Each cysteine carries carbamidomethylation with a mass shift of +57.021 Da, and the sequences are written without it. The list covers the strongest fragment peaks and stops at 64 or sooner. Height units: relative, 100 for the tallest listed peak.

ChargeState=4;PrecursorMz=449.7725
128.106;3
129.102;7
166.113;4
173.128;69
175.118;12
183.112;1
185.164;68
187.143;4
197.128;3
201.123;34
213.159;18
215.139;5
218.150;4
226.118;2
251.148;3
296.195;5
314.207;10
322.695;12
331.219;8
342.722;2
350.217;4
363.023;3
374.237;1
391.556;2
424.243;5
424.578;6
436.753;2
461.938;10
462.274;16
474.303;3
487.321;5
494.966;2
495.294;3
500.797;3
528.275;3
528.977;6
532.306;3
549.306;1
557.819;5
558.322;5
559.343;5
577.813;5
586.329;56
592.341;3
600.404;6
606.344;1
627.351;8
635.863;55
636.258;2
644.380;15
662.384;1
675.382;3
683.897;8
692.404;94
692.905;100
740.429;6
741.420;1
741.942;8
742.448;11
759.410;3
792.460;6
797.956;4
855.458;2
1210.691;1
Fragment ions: 166.113 = y2++, 173.128 = TV-CO internal, 175.118 = y1+, 183.112 = TV-H2O internal, 185.164 = a2+, 187.143 = IT-CO internal, 197.128 = IT-H2O internal, 201.123 = TV internal, 213.159 = b2+, 215.139 = IT internal, 296.195 = b3-H2O+, 314.207 = b3+, 322.695 = y5++, 331.219 = y2+, 424.243 = y11+++, 424.578 = y11+++ M+1, 436.753 = y7++, 461.938 = y12+++, 462.274 = y12+++ M+1, 494.966 = y13+++, 500.797 = y8++, 549.306 = y9-NH3++, 557.819 = y9++, 558.322 = y9++ M+1, 577.813 = y10-NH3++, 586.329 = y10++, 627.351 = y5-NH3+, 635.863 = y11++, 644.380 = y5+, 683.897 = y12-NH3++, 692.404 = y12++, 692.905 = y12++ M+1, 741.942 = y13++, 742.448 = y13++ M+1, 759.410 = y6+, 792.460 = y14++, 855.458 = y7-NH3+
Top hit: VITVLVGNKIDLAERR
Confidence: 99%
Modified residues: none
Calculated mass: 1795.0680 Da
Precursor mass error: -3.9 ppm
Bond coverage: 12 of 15
Organism: Homo sapiens
Residues whose order the peaks leave open: V1-I2, L12-E14

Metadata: Sample origin: Homo sapiens. Digestion enzyme: trypsin. Ions fragmented via HCD.